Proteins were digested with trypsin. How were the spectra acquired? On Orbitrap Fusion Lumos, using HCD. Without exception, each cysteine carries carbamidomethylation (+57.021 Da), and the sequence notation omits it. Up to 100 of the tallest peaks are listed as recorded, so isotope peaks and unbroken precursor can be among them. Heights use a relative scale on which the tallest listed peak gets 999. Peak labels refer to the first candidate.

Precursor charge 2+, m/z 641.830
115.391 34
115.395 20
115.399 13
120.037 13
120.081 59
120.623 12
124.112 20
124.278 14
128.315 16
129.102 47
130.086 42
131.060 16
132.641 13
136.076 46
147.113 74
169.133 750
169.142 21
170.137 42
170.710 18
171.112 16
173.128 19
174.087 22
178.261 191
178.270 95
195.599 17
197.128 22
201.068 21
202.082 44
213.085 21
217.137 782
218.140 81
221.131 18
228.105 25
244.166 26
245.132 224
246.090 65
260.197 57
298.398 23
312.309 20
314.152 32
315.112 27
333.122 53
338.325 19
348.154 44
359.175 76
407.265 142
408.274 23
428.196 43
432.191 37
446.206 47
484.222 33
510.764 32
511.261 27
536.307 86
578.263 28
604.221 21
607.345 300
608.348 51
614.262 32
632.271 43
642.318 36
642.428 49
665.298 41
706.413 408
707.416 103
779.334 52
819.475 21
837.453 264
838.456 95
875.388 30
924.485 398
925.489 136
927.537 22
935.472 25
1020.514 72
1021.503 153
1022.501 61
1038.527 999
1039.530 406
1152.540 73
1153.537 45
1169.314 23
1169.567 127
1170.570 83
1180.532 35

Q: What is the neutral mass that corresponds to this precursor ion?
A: First m/z − 1.00728, then × 2: 1281.645 Da.

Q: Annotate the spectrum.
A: 147.113 (y1), 260.197 (y2), 407.265 (y3), 536.307 (y4), 607.345 (y5), 706.413 (y6), 837.453 (y7), 924.485 (y8), 1038.527 (y9), 1169.567 (y10), 245.132 (b2), 359.175 (b3), 446.206 (b4), 129.102 (y1-H2O), 130.086 (y1-NH3), 1020.514 (y9-H2O), 1021.503 (y9-NH3), 510.764 (y9-H2O(2+)), 1152.540 (y10-NH3), 428.196 (b4-H2O), 217.137 (a2), 171.112 (int. VA), 174.087 (int. NS-CO), 202.082 (int. NS), 246.090 (int. MN), 315.112 (int. MNS-H2O), 333.122 (int. MNS), 348.154 (int. AEF), 432.191 (int. NSMV), 120.081 (imm F), 218.140 (a2+i), 511.261 (y9-H2O(2+)+i), 608.348 (y5+i), 707.416 (y6+i), 838.456 (y7+i), 925.489 (y8+i), 1022.501 (y9-NH3+i), 1039.530 (y9+i), 1153.537 (y10-NH3+i), 1170.570 (y10+i)

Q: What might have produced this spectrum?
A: LMNSMVAEFLK
Confidence: high, 99%

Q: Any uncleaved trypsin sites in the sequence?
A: No missed sites.

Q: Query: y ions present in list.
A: y1, y2, y3, y4, y5, y6, y7, y8, y9 and y10.